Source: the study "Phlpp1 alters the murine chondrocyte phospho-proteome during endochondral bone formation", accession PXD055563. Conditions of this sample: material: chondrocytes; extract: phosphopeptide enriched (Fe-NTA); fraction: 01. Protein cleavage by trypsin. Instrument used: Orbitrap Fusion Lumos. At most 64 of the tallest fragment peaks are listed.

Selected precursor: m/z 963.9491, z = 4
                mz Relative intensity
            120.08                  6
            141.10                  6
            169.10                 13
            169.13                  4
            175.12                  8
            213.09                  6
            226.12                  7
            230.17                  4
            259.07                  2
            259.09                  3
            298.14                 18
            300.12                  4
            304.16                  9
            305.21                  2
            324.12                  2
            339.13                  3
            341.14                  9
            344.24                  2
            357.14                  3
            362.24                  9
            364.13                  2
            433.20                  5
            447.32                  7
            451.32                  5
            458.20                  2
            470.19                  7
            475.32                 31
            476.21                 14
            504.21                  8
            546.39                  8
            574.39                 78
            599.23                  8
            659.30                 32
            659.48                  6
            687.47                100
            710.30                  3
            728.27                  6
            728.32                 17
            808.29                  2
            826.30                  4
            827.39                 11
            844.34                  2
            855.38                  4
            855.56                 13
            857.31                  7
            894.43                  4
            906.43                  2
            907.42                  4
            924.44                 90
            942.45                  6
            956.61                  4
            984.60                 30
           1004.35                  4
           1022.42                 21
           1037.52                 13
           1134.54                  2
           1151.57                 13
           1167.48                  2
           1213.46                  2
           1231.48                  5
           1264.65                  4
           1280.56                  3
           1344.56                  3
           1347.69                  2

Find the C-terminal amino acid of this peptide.
Arginine (R)

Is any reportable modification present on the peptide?
Yes. The peptide carries the following: a TMTpro tag on the N-terminus, oxidation on M20 and phosphorylation on S26.

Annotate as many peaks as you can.
120.08 imm F | 141.10 internal-PA-CO | 169.10 internal-PA | 175.12 y1 | 213.09 internal-PD | 226.12 internal-PQ | 259.09 internal-EE | 298.14 internal-PAE | 300.12 internal-PDS | 304.16 y2 | 305.21 cleaved tag | 341.14 internal-PQD | 357.14 internal-PDSG | 362.24 b1 | 364.13 internal-PVS(+79.97) | 433.20 y3 | 447.32 a2 | 470.19 internal-PQDE | 475.32 b2 | 504.21 internal-EM(+15.99)LN | 546.39 a3 | 574.39 b3 | 599.23 internal-PQDEE | 659.30 y5 | 659.48 a4 | 687.47 b4 | 728.27 internal-PQDEEE | 728.32 y6-H3PO4 | 808.29 y6-H2O | 826.30 y6 | 827.39 y7-H3PO4 | 855.56 b6 | 924.44 y8-H3PO4 | 956.61 a7 | 984.60 b7 | 1022.42 y8 | 1037.52 y9-H3PO4 | 1151.57 y10-H3PO4 | 1264.65 y11-H3PO4

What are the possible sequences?
* (+304.21)-GLVLPAEPDSGFPQDEEEEM(+15.99)LNLPVS(+79.97)PEEER [0.99]

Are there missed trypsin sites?
No site was missed.

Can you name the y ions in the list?
y1, y2, y3, y5, y6 and y8.

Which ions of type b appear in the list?
b1, b2, b3, b4, b6 and b7.

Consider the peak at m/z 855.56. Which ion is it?
m/z 855.56 is assigned as b6, that is, the first 6 residues (GLVLPA), charge 1+.